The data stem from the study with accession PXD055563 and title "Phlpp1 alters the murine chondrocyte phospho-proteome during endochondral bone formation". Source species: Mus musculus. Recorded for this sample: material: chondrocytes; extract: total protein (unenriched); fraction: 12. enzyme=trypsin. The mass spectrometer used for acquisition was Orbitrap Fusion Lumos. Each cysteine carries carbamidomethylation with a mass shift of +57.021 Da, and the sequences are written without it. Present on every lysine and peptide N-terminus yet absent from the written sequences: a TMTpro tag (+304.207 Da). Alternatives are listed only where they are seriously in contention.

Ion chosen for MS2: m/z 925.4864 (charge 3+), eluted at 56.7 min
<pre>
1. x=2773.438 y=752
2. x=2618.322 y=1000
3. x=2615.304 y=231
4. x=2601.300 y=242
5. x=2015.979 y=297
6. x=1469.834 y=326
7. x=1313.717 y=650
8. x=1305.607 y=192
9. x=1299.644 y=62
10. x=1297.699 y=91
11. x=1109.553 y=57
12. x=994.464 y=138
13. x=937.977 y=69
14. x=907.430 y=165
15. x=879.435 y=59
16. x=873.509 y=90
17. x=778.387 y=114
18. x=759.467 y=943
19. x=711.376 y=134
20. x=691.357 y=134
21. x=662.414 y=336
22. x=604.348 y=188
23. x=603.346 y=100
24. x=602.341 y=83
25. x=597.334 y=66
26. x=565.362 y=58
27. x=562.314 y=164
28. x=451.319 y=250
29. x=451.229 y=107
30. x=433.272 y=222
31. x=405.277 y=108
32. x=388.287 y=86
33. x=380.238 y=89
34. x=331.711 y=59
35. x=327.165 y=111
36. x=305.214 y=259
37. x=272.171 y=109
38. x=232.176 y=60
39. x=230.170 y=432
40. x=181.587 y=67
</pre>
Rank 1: QEESESPVDRPLTENPPNK
ID confidence: very strong
PTMs: only the fixed ones
Formula: C106[13C]14H194N28[15N]4O42
Error: -0.2 ppm
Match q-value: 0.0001
From protein: SRSF protein kinase 1 (Srpk1, O70551)
Residues: 306-324
Species: Mus musculus
Precursor neutral mass: 2773.437 Da
Residues whose order the peaks leave open: P7-D9, R10-E14
Annotation: 305.214 intact tag | 331.711 y3++ | 380.238 y4++ | 405.277 a1 | 433.272 b1 | 451.319 y1 | 562.314 b2 | 565.362 y2 | 662.414 y3 | 691.357 b3 | 759.467 y4 | 778.387 b4 | 873.509 y5 | 879.435 a5 | 907.430 b5 | 994.464 b6 | 1305.607 b9 | 1469.834 y10 | 2015.979 b15